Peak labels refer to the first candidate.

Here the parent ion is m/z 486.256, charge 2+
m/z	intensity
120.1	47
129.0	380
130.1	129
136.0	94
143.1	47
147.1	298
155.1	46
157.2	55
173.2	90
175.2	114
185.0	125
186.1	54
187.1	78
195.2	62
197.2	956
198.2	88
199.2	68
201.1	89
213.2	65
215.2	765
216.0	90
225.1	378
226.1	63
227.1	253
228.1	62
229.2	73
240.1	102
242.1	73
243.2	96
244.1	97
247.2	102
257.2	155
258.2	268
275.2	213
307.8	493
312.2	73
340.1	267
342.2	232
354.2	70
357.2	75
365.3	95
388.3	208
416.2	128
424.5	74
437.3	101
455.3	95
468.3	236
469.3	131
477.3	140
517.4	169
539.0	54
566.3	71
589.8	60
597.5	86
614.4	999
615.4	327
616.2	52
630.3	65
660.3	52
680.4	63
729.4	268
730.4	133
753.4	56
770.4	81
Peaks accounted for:
ion	m/z
y1+ +K	147.1
y2+ +Q	275.2
y3+ +I	388.3
y4+ +E	517.4
y5+ +P	614.4
y5++	307.8
y6+ +D	729.4
y6++	365.3
b2+ +EI	243.2
b4+ +DP	455.3
y1-H2O+	129.0
y2-H2O+	257.2
y2-NH3+	258.2
b2-H2O+	225.1
b3-H2O+	340.1
b4-H2O+	437.3
b5-H2O+	566.3
a2+	215.2
prec-H2O++	477.3
y5+ iso1	615.4
y6+ iso1	730.4
Best hit: EIDPEIQK
Posterior probability: 95%
Modified residues: none | Explained intensity: 56% | Backbone bonds with an ion: 6 of 7 | Specificity: one end was not made by the enzyme | Residues whose order the peaks leave open: E1-I2

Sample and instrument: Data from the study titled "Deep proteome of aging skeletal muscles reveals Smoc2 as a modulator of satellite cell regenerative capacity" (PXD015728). Sampled organism(s): Homo sapiens. The study examines age-related changes in the skeletal muscle proteome and the role of the extracellular matrix protein Smoc2 in muscle stem cell function. Protein cleavage by trypsin. Which instrument? Orbitrap Fusion Lumos. MS2 resolution: low (0.5 m/z tolerance).